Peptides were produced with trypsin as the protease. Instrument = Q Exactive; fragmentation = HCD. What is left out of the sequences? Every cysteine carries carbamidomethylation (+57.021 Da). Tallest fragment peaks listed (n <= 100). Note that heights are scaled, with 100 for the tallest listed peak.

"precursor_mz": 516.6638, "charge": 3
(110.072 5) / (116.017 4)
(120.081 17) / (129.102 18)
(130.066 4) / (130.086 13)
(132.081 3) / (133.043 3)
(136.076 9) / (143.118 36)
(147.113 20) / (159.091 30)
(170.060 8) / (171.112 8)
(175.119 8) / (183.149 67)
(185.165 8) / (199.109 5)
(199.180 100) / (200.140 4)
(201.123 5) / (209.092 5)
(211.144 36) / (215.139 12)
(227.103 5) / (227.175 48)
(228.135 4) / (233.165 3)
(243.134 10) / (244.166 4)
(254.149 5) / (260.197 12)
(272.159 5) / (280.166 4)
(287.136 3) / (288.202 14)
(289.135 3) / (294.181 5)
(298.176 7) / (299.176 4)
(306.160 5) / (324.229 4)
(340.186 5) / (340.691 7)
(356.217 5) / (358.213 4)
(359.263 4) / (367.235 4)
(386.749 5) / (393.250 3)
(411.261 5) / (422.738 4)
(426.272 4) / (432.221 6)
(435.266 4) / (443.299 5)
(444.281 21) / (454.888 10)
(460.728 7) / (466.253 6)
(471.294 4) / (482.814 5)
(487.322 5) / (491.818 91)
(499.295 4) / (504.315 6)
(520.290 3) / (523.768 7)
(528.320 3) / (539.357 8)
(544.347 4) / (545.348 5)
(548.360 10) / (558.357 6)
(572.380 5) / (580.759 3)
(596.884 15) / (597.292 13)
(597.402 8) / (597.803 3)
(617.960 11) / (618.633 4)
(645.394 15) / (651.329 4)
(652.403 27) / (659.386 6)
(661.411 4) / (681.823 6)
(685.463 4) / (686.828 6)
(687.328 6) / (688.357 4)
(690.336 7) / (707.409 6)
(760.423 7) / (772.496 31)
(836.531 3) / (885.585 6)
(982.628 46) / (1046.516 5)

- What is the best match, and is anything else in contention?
    LLEPLPISLKPSLK (very strong, 99%)

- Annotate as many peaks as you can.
  y1-H2O 129.10
y1-NH3 130.09
y1 147.11
internal PL-CO 183.15
internal EP-CO 199.11
a2 199.18
internal IS 201.12
internal EP-H2O 209.09
internal PL 211.14
internal LE-CO 215.14
internal EP 227.10
b2 227.18
internal LE 243.13
y2 260.20
internal PIS-H2O 280.17
internal PIS 298.18
internal LPI 324.23
internal LEP 340.19
b3 356.22
y7^2 386.75
internal LPIS 411.26
y4-H2O 426.27
b4-H2O 435.27
y8^2 443.30
y4 444.28
y9-H2O^2 482.81
y9^2 491.82
y10-H2O^2 539.36
b10-NH3^2 544.35
y10^2 548.36
y5 572.38
y11^2 596.88
b6-H2O 645.39
y12-H2O^2 652.40
y12^2 661.41
y6 685.46
y7 772.50
y8 885.59
y9 982.63

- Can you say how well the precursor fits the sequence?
  m/z calculated: 516.6639. Resulting error: -0.2 ppm.

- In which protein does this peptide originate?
  RCC1-like domain-containing protein (PSYICH_LOCUS2684, A0A9P0CKC7), residues 233 to 246.

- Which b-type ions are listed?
  b2 and b3.

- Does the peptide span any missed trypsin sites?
  No missed cleavages.